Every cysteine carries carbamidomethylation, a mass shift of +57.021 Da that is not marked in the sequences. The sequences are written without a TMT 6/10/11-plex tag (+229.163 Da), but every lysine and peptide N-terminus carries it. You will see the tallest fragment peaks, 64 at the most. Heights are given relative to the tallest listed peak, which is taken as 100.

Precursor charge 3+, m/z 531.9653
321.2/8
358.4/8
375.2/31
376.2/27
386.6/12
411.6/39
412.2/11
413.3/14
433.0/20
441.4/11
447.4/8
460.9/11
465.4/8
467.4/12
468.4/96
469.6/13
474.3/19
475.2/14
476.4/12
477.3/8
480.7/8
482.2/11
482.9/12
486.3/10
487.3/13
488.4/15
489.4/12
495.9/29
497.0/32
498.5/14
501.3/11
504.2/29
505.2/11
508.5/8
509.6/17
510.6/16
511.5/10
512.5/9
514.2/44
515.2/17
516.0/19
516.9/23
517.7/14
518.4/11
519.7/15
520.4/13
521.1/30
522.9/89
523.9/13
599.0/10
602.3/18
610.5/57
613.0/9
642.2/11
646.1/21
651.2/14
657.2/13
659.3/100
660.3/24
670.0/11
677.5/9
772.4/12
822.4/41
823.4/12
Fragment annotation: 375.2 (y3), 488.4 (y4), 602.3 (y5), 772.4 (y7), 822.4 (b5), 497.0 (b7++), 610.5 (b9++), 646.1 (b10++), 358.4 (y3-NH3), 468.4 (y8++ or b6++), 659.3 (y6 or b4), 823.4 (b5 isotope)
Top hit: TLSQYLGNIAER
Certainty: 90%
PTMs: only the fixed ones
Formula: C67[13C]4H117N18[15N]O22
Theoretical neutral mass: 1592.8725 Da
Error: +1.0 ppm
Share of listed intensity explained: 34%
Cleavages seen: 5 of 11
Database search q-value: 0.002
Protein match: Collagen alpha-5(VI) chain (Col6a5, A6H584)
Organism: Mus musculus

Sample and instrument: Source organism: Mus musculus. Digestion enzyme: trypsin. The peptide ions were fragmented by CID; the mass spectrometer was Orbitrap Fusion Lumos. Fragment masses are of low resolution, good to about 0.5 m/z.